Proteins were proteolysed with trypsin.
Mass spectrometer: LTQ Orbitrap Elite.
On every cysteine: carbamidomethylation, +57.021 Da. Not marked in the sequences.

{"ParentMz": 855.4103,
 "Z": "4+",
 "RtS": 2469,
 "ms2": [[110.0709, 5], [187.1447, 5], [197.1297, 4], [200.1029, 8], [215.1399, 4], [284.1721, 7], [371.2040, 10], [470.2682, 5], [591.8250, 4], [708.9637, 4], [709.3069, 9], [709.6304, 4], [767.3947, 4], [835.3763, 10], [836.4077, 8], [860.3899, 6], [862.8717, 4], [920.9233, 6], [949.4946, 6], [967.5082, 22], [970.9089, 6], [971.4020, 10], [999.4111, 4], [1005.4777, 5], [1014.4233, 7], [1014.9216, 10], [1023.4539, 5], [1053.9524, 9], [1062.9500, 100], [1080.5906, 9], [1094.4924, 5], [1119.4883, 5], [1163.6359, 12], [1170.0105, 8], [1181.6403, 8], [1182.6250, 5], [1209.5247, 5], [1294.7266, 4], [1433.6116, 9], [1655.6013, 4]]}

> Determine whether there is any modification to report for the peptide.
No, none to report.

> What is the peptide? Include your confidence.
KSTYSLSSILTLPSSEYQSHDAYTCEVSHK (firm)

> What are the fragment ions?
110.0709 imm H; 187.1447 internal-LT-CO; 197.1297 internal-LT-H2O; 215.1399 internal-LT; 284.1721 y(2); 371.2040 y(3); 470.2682 y(4); 708.9637 y(18)+++; 767.3947 b(7); 836.4077 b(8)-H2O; 860.3899 y(7); 862.8717 y(14)++; 949.4946 b(9)-H2O; 967.5082 b(9); 970.9089 y(16)++; 971.4020 y(16)++ M+1; 1014.4233 y(17)++; 1014.9216 y(17)++ M+1; 1023.4539 y(8); 1053.9524 y(18)-H2O++; 1062.9500 y(18)++; 1080.5906 b(10); 1094.4924 y(9); 1119.4883 y(19)++; 1163.6359 b(11)-H2O; 1170.0105 y(20)++; 1181.6403 b(11); 1209.5247 y(10); 1294.7266 b(12); 1433.6116 y(12)

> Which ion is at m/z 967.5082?
At m/z 967.5082 the ion is b(9), which denotes the first 9 residues (KSTYSLSSI), charge 1+.